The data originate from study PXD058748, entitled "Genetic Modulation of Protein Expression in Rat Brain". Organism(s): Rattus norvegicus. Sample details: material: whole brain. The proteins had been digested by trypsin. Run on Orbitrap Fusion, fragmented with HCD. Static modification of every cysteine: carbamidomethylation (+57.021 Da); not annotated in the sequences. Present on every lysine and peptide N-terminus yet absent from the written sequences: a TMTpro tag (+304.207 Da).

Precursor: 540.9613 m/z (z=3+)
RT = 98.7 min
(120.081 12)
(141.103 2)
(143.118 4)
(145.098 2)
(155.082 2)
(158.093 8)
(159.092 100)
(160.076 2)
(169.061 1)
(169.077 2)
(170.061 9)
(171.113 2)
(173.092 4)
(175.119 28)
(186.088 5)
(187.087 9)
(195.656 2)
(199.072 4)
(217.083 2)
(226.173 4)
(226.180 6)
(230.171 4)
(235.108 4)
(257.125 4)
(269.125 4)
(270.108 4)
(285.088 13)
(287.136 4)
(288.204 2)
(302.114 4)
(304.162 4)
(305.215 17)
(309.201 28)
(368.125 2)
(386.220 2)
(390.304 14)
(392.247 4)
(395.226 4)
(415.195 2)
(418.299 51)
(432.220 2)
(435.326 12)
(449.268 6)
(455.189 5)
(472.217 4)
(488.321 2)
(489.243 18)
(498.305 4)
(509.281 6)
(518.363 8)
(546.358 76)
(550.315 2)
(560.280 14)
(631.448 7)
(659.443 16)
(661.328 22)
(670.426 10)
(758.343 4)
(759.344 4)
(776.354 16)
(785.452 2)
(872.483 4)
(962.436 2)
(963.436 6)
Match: LQIWDTAGQER, less likely, 35%; alternatively LQLWDTAGQER, less likely, 25%; alternatively IQLWDTAGQER, less likely, 25%; alternatively IQIWDTAGQER, less likely, 5%
Neutral mass: 1619.862 Da
Ion assignments, taking the likeliest candidate: 145.098 (TA-CO internal); 155.082 (TA-H2O internal); 158.093 (y1-NH3+); 159.092 (imm. W); 173.092 (TA internal); 175.119 (y1+); 186.088 (GQ internal); 199.072 (DT-H2O internal); 217.083 (DT internal); 257.125 (AGQ internal); 287.136 (y2-NH3+); 302.114 (WD internal); 304.162 (y2+); 305.215 (intact tag); 390.304 (a1+); 415.195 (y3-NH3+); 418.299 (b1+); 432.220 (y3+); 472.217 (y4-NH3+); 489.243 (y4+); 518.363 (a2+); 546.358 (b2+); 560.280 (y5+); 631.448 (a3+); 659.443 (b3+); 661.328 (y6+); 758.343 (y7-H2O+); 776.354 (y7+); 962.436 (y8+)